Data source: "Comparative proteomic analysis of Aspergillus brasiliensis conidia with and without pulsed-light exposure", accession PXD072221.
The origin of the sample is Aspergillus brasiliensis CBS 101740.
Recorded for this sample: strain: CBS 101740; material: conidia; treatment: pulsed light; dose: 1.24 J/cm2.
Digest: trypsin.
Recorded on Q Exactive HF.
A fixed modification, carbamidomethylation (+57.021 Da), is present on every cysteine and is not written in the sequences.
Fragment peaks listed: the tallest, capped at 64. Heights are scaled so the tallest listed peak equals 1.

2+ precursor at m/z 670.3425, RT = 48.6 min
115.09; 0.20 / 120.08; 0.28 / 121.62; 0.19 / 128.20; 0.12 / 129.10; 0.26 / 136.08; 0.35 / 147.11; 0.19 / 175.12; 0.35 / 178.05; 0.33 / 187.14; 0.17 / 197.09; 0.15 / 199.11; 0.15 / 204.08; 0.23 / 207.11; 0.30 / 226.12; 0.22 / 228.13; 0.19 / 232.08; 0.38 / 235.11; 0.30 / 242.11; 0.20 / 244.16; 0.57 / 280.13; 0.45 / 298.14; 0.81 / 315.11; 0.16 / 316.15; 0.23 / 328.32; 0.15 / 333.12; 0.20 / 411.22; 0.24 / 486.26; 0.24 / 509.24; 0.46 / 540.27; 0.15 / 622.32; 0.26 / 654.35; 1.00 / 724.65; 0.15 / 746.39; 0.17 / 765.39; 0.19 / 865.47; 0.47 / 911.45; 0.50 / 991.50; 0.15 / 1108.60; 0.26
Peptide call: ACTAAPTYFIPK
Certainty: fairly high
Mods: only the fixed ones | Chemical formula: C62H94N14O17S | Calculated mass: 1338.6642 Da | Matched intensity: 36% | Cleavages seen: 5 of 11 | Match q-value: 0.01 | From protein: PNPLA domain-containing protein (ASPBRDRAFT_675270, A0A1L9UKX2) | Protein positions: 243-254 | Organism: Aspergillus brasiliensis | Precursor neutral mass: 1338.670 Da | Stretches of unproven order: A1-C2, P6-I10
Interpreted peaks:
244.16  y2
865.47  y7
509.24  internal PTYF
232.08  b2
136.08  imm Y
120.08  imm F
622.32  internal PTYFI
1108.60  y10
129.10  y1-H2O
204.08  a2
333.12  b3
147.11  y1
315.11  b3-H2O